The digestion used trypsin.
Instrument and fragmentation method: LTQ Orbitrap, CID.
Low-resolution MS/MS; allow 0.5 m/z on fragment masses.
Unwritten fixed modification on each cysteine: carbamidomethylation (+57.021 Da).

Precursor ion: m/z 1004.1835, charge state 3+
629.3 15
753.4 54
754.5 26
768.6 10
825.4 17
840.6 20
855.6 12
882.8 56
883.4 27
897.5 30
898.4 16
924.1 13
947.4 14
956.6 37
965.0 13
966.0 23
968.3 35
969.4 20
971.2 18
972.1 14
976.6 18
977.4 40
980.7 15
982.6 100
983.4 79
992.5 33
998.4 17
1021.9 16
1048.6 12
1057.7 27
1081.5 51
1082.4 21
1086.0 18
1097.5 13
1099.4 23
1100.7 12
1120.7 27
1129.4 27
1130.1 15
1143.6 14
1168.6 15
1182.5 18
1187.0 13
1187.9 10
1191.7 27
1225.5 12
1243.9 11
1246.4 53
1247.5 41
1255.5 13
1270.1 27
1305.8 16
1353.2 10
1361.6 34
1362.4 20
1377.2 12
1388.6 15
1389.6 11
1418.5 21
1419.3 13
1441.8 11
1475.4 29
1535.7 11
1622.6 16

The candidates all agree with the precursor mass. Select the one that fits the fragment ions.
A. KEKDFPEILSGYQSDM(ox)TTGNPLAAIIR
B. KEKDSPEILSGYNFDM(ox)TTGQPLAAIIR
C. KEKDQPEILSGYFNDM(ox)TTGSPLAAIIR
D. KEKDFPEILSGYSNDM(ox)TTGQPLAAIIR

The answer is C. In terms of matched b and y ions, the counts are 18 for A, 10 for B, 34 for C and 12 for D.

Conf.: 99%
Interpreted peaks:
y7: 753.4
y9: 897.5
y11: 1099.4
y12: 1246.4
y13: 1361.6
y15: 1622.6
y19^2: 1021.9
y22^2: 1191.7
y23^2: 1255.5
y25^2: 1377.2
y26^2: 1441.8
b5: 629.3
b8: 968.3
b9: 1081.5
b10: 1168.6
b11: 1225.5
b12: 1388.6
b13: 1535.7
b13^2: 768.6
b14^2: 825.4
b15^2: 882.8
b16^2: 956.6
b18^2: 1057.7
b19^2: 1086.0
b20^2: 1129.4
b23^2: 1270.1
b24^2: 1305.8
b26^2: 1418.5
b16-H2O^2: 947.4
b25-H2O^2: 1353.2
y7+i: 754.5
y9+i: 898.4
b8+i: 969.4
b9+i: 1082.4
y12+i: 1247.5
b12+i: 1389.6